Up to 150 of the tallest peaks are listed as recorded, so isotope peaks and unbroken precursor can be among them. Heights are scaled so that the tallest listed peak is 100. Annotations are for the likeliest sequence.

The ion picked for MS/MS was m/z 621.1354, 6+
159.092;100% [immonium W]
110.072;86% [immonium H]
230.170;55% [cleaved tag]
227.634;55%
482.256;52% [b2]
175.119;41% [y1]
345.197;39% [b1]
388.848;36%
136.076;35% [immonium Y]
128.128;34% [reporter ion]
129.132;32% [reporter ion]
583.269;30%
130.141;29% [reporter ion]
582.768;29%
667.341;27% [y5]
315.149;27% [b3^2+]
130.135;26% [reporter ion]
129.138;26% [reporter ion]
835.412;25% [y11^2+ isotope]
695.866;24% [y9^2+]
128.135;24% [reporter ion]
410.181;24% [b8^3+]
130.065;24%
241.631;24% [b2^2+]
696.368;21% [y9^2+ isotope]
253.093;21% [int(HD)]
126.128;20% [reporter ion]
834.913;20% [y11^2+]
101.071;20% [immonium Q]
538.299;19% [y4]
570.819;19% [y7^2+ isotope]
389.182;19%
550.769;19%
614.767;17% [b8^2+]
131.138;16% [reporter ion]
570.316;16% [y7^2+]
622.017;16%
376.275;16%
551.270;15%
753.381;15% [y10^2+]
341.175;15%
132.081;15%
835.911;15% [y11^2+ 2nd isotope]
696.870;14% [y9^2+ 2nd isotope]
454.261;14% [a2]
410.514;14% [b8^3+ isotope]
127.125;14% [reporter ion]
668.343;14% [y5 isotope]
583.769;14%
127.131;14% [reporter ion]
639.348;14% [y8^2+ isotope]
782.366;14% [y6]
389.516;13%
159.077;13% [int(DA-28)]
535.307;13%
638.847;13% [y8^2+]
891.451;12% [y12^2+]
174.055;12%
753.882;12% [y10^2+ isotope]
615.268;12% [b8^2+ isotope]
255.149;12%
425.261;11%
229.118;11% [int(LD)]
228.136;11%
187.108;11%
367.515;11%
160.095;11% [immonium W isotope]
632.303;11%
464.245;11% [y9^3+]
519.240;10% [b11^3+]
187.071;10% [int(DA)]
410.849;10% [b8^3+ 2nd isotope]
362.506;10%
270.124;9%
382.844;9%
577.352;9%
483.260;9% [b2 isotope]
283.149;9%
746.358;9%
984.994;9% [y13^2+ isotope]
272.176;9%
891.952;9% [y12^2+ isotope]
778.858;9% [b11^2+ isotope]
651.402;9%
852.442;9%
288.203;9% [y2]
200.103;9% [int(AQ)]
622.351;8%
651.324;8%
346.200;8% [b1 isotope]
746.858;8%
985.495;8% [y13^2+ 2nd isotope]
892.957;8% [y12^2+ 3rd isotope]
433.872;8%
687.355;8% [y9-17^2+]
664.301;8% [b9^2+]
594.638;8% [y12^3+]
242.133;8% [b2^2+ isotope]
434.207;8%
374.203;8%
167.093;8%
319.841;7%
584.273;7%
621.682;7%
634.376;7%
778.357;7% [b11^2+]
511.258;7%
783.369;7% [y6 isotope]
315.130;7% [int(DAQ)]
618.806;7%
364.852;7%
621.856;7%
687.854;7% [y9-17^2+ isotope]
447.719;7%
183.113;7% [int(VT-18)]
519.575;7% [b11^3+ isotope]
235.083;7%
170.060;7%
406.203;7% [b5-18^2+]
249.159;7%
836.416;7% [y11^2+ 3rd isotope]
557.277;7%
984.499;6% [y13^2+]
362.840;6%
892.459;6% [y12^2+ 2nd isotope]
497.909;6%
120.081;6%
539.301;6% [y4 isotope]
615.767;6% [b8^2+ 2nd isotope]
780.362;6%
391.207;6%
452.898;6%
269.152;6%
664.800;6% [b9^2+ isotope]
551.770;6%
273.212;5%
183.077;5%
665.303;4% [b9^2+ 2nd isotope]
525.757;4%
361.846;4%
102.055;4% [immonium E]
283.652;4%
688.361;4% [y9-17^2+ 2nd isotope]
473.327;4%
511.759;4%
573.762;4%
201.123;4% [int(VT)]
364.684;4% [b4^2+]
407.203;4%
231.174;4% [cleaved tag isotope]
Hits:
- [+229.1629]-DHM[+15.9949]VTM[+15.9949]HDVLDAQWLYDNHK[+229.1629]DESYLR | near certain, 99%
Chemical formula: C157[13C]8H247N41[15N]2O51S2
Precursor mass error: -0.5 ppm
Intensity explained: 66%
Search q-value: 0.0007
Protein match: H/ACA ribonucleoprotein complex subunit DKC1 (Dkc1, Q9ESX5)
Residues whose order the peaks leave open: T5-D8, L10-D11, A12-Q13, S23-Y24

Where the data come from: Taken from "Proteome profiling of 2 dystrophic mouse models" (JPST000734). Species sampled: Mus musculus. Recorded for this sample: strain: C57BL/6 background; material: tibialis anterior muscle; health: mixed: healthy and Duchenne muscular dystrophy models; multiplexed genotypes: wild type, mdx, mdx52 (3 mice each); fraction: IEF fraction 63. The protease here was trypsin. Mass spectrometer: Q Exactive. Fragmentation method: HCD.